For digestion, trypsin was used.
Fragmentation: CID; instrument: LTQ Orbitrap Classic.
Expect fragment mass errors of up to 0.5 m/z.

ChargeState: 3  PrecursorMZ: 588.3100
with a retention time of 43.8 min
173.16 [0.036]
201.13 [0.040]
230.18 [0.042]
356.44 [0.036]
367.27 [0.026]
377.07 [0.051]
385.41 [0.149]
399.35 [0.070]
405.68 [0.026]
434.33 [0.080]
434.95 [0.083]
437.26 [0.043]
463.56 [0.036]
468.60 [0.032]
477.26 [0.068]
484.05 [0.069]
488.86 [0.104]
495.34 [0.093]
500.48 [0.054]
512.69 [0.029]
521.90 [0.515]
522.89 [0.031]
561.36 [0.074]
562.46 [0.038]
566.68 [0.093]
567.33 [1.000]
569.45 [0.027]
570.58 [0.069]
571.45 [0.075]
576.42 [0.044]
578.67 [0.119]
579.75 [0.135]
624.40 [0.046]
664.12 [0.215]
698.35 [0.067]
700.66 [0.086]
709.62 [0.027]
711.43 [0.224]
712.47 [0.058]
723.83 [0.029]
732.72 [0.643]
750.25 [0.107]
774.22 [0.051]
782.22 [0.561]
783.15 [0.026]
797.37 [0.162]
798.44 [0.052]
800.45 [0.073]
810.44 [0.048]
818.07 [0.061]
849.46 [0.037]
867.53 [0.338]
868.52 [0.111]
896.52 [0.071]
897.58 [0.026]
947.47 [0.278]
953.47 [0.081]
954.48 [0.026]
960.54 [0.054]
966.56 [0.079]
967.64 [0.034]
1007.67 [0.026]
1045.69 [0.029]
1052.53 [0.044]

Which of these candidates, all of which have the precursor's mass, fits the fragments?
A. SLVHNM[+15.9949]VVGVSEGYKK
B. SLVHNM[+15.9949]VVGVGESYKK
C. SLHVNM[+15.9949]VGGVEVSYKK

(A)
Looking at matched b and y ions, we get 23 for A, 20 for B and 12 for C.

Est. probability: 99%
Peaks accounted for: 173.16 a2+, 201.13 b2+, 434.33 y8++, 437.26 b4+, 484.05 y9++, 488.86 y13+++, 495.34 y4+, 521.90 y14+++, 624.40 y5+, 664.12 y12++, 698.35 b6+, 711.43 y6+, 712.47 y6+ isotope, 732.72 y13++, 782.22 y14++, 797.37 b7+, 798.44 b7+ isotope, 810.44 y7+, 849.46 y8-H2O+, 867.53 y8+, 868.52 y8+ isotope, 896.52 b8+, 897.58 b8+ isotope, 953.47 b9+, 954.48 b9+ isotope, 966.56 y9+, 967.64 y9+ isotope, 1052.53 b10+